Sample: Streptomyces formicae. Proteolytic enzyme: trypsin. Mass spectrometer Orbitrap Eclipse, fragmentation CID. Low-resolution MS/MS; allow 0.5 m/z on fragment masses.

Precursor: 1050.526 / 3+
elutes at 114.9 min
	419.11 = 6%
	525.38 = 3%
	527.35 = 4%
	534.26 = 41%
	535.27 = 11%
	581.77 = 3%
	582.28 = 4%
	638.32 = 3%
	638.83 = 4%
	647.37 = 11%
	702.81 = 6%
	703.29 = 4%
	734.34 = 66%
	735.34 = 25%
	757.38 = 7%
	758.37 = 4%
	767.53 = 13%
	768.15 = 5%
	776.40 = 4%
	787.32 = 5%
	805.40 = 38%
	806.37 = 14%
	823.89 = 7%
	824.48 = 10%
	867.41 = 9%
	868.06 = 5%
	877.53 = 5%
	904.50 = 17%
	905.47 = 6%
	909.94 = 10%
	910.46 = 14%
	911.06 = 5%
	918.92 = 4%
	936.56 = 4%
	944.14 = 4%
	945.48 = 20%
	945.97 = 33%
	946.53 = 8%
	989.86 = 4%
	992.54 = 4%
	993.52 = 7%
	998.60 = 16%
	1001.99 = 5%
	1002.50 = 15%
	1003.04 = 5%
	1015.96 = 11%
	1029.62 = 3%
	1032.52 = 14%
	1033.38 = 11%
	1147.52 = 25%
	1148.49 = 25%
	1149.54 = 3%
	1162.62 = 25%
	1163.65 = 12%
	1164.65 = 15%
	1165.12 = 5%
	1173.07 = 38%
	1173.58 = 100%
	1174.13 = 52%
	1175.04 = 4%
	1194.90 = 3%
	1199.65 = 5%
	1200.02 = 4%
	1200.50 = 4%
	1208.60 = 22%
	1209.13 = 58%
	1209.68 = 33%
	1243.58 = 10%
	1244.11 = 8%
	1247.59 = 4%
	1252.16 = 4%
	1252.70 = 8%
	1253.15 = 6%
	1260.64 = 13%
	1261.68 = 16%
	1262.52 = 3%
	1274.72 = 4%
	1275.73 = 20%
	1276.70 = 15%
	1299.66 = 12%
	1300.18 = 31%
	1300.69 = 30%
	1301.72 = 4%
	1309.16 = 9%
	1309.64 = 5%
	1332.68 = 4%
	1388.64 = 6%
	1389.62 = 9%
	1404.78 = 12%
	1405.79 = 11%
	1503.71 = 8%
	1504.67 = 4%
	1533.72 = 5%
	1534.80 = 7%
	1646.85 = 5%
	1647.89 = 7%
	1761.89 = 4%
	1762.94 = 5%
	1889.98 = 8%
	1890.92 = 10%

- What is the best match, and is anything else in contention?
  [TMTpro]-AGTELTDGLLEELDGALDQVASLDEDR
Probability correct: 99%
Lower-ranked matches: none in contention

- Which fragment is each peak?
  419.11 → y3
534.26 → y4
647.37 → y5
734.34 → y6
805.40 → y7
904.50 → y8
1032.52 → y9
1147.52 → y10
1260.64 → y11
1388.64 → y13
1503.71 → y14
1244.11 → y23²⁺
776.40 → b5
877.53 → b6
992.54 → b7
1162.62 → b9
1275.73 → b10
1404.78 → b11
1533.72 → b12
767.53 → b12²⁺
1646.85 → b13
823.89 → b13²⁺
1761.89 → b14
910.46 → b15²⁺
1889.98 → b16
945.97 → b16²⁺
1002.50 → b17²⁺
1173.58 → b20²⁺
1208.60 → b21²⁺
1252.16 → b22²⁺
787.32 → y7-H2O
936.56 → b16-H2O²⁺
1199.65 → b21-H2O²⁺
1299.66 → b23-H2O²⁺ or y24-H2O²⁺
535.27 → y4 iso1
735.34 → y6 iso1
806.37 → y7 iso1
905.47 → y8 iso1
1033.38 → y9 iso1
1163.65 → b9 iso1
1276.70 → b10 iso1
1405.79 → b11 iso1
1504.67 → y14 iso1
1762.94 → b14 iso1
1890.92 → b16 iso1

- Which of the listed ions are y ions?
  y3, y4, y5, y6, y7, y8, y9, y10, y11, y13, y14 and y23.

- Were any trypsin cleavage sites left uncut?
  Zero.